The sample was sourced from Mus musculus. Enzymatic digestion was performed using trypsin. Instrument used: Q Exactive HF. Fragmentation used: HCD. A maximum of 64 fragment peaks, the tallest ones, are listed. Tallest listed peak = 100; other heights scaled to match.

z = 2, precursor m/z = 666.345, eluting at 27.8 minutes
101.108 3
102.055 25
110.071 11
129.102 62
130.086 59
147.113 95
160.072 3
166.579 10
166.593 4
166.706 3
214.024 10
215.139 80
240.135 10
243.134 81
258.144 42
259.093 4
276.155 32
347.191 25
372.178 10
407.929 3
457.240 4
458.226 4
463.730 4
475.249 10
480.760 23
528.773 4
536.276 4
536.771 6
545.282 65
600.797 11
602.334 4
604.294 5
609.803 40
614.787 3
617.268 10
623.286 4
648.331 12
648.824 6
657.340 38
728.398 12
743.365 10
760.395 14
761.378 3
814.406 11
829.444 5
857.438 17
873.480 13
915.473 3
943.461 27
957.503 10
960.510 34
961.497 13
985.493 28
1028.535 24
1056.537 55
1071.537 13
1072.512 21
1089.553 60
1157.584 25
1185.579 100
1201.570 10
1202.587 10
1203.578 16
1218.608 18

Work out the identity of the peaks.
147.113 → y1 +K
276.155 → y2 +E
347.191 → y3 +A
475.249 → y4 +Q
604.294 → y5 +E
760.395 → y6 +R
873.480 → y7 +L
960.510 → y8 +S
480.760 → y8²⁺
1089.553 → y9 +E
545.282 → y9²⁺
1218.608 → y10 +E
609.803 → y10²⁺
243.134 → b2 +LE
372.178 → b3 +E
728.398 → b6 +SLR
857.438 → b7 +E
985.493 → b8 +Q
1056.537 → b9 +A
528.773 → b9²⁺
1185.579 → b10 +E
129.102 → y1-H2O
130.086 → y1-NH3
258.144 → y2-H2O
457.240 → y4-H2O
458.226 → y4-NH3
743.365 → y6-NH3
1071.537 → y9-H2O
536.276 → y9-H2O²⁺
536.771 → y9-NH3²⁺
1201.570 → y10-NH3
600.797 → y10-H2O²⁺
215.139 → a2
829.444 → a7
957.503 → a8
1028.535 → a9
1157.584 → a10
657.340 → precursor-H2O²⁺
259.093 → internal EE
101.108 → imm K
102.055 → imm E

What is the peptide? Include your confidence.
  LEESLREQAEK (secure, 99%)

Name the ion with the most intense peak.
The ion b10 accounts for m/z 1185.579: the first 10 residues (LEESLREQAE), charge 1+.

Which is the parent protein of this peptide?
ATP-sensitive inward rectifier potassium channel 10 (Kcnj10, Q9JM63), residues 357 to 367.